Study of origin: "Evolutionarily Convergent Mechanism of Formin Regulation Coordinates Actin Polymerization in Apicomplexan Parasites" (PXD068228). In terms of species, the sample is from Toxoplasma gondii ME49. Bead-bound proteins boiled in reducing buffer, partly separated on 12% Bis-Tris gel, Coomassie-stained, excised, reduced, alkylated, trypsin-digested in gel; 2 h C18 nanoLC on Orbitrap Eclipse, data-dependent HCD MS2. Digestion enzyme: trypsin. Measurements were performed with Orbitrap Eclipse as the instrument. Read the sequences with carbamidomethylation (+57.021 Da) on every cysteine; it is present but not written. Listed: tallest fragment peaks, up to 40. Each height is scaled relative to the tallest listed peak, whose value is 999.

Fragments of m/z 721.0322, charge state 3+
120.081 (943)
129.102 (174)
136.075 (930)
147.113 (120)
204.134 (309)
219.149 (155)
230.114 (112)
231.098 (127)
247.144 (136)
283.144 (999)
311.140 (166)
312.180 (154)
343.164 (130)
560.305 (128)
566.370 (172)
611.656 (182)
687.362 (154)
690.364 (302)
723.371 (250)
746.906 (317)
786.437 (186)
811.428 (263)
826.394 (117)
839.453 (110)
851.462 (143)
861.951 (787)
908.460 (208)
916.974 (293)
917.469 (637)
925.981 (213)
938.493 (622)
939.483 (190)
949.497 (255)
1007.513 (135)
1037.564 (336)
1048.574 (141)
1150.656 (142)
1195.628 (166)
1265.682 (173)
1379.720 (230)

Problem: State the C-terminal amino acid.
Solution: K (lysine).

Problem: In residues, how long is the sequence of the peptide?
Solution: Peptide length = 18 residues.

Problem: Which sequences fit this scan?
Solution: FYQTEINDLVSKYDQIGK (99%)

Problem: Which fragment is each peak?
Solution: 147.113 y1 | 204.134 y2 | 560.305 y5 | 723.371 y6 | 851.462 y7 | 938.493 y8 | 1037.564 y9 | 1150.656 y10 | 1265.682 y11 | 1379.720 y12 | 690.364 y12²⁺ | 746.906 y13²⁺ | 811.428 y14²⁺ | 861.951 y15²⁺ | 925.981 y16²⁺ | 1007.513 y17²⁺ | 311.140 b2 | 129.102 y1-H2O | 916.974 y16-H2O²⁺ | 917.469 y16-NH3²⁺ | 283.144 a2 | 230.114 QT internal | 231.098 TE internal | 343.164 IND internal | 120.081 F immonium | 136.075 Y immonium

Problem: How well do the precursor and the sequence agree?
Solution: Expected m/z 721.0319; deviation +0.4 ppm.

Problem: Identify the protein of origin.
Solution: Inner membrane complex protein IMC2A (IMC2A, S8G6H2), residues 828 to 845.

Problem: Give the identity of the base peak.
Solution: At m/z 283.144 the ion is a2, which denotes the first 2 residues (FY), charge 1+, minus CO.

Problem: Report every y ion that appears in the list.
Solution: y1, y2, y5, y6, y7, y8, y9, y10, y11, y12, y13, y14, y15, y16 and y17.